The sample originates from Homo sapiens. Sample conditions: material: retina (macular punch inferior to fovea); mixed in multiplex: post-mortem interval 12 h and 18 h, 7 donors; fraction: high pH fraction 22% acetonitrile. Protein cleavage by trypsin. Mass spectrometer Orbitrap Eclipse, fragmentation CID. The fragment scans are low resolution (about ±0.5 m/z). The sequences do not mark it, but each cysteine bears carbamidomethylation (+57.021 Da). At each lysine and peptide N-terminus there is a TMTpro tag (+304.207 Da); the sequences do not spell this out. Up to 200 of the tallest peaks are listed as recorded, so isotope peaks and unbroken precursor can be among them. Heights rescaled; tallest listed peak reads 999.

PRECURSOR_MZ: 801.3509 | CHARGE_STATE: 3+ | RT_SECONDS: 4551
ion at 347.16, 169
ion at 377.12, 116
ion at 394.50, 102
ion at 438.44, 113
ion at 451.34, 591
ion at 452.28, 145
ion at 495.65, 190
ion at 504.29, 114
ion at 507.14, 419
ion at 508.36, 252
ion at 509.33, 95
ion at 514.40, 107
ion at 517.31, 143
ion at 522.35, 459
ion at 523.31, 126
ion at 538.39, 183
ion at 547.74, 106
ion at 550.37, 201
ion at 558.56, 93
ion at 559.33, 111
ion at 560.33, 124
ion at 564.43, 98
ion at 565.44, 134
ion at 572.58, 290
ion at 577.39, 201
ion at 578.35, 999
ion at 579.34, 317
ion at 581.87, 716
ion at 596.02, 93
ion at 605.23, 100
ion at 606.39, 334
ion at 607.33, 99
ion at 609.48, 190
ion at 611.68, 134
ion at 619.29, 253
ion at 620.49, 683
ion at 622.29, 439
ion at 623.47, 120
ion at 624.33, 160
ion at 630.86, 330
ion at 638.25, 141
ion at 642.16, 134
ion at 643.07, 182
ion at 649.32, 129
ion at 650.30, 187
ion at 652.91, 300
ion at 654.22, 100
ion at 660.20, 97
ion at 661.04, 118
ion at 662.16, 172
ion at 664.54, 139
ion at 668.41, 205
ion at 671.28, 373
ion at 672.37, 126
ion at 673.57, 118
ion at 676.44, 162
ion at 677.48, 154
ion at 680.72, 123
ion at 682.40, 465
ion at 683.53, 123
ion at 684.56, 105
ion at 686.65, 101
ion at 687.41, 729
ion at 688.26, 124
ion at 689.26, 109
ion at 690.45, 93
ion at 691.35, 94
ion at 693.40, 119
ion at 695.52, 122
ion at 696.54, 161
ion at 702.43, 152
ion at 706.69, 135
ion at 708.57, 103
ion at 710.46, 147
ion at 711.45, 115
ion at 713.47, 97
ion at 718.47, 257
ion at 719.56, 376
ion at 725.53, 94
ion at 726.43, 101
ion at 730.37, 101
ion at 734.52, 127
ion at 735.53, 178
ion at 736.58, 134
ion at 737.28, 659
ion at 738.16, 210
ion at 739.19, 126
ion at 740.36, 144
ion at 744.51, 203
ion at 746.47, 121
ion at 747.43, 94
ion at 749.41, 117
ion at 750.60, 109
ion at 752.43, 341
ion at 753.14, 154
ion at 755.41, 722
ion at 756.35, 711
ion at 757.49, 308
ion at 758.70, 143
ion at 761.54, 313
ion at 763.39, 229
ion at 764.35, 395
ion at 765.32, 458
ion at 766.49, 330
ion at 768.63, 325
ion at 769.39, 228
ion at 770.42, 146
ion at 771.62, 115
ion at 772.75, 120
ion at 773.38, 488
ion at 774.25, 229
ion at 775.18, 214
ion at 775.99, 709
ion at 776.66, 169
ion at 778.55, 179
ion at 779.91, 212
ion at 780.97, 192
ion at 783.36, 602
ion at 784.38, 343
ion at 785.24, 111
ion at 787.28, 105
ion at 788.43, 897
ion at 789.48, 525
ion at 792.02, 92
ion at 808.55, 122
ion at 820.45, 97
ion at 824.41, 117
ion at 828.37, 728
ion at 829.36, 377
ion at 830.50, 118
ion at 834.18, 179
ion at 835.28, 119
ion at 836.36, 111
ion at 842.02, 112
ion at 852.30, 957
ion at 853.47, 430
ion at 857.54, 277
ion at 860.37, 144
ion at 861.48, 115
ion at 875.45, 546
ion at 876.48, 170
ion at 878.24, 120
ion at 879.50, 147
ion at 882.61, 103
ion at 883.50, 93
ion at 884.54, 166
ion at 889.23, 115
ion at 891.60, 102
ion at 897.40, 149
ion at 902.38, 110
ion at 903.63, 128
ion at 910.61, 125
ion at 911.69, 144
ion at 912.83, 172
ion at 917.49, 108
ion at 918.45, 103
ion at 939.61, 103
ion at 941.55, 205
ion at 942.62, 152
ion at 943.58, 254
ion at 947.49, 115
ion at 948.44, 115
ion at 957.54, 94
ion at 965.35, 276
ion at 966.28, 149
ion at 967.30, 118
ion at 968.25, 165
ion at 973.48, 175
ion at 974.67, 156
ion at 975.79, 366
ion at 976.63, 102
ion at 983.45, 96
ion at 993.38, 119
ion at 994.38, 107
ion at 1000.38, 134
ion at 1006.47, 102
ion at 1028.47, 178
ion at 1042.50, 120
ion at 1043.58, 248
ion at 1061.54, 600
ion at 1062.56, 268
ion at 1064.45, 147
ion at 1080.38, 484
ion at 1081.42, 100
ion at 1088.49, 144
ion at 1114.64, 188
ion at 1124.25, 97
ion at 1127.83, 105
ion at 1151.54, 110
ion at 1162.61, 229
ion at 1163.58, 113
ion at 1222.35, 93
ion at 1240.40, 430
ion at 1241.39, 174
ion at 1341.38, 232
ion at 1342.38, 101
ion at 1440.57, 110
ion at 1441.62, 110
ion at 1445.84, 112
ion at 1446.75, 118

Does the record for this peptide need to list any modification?
None to report.

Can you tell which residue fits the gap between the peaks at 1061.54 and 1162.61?
Peak-to-peak difference 101.07; matches threonine (T), residue mass 101.05.

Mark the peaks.
347.16 is y3 +GDR | 507.14 is y4 +C | 622.29 is y5 +D | 737.28 is y6 +D | 852.30 is y7 +D | 965.35 is y8 +L | 1080.38 is y9 +D | 1240.40 is y10 +C | 1341.38 is y11 +T | 671.28 is y11^2+ | 764.35 is y12^2+ +W | 912.83 is y15^2+ +PIS | 578.35 is b2 +CI | 788.43 is b4 +PI | 875.45 is b5 +S | 1061.54 is b6 +W | 1162.61 is b7 +T | 719.56 is b9^2+ +CD | 775.99 is b10^2+ +L | 1028.47 is b14^2+ | 1114.64 is b16^2+ +GD | 560.33 is b2-H2O | 1043.58 is b6-H2O | 550.37 is a2 | 579.34 is b2 iso1 | 623.47 is y5 iso1 | 738.16 is y6 iso1 | 789.48 is b4 iso1 | 853.47 is y7 iso1 | 876.48 is b5 iso1 | 966.28 is y8 iso1 | 1062.56 is b6 iso1 | 1081.42 is y9 iso1 | 1163.58 is b7 iso1 | 1241.39 is y10 iso1 | 1342.38 is y11 iso1

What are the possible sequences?
CIPISWTCDLDDDCGDR
P(correct): 0.99
Lower-ranked matches: none found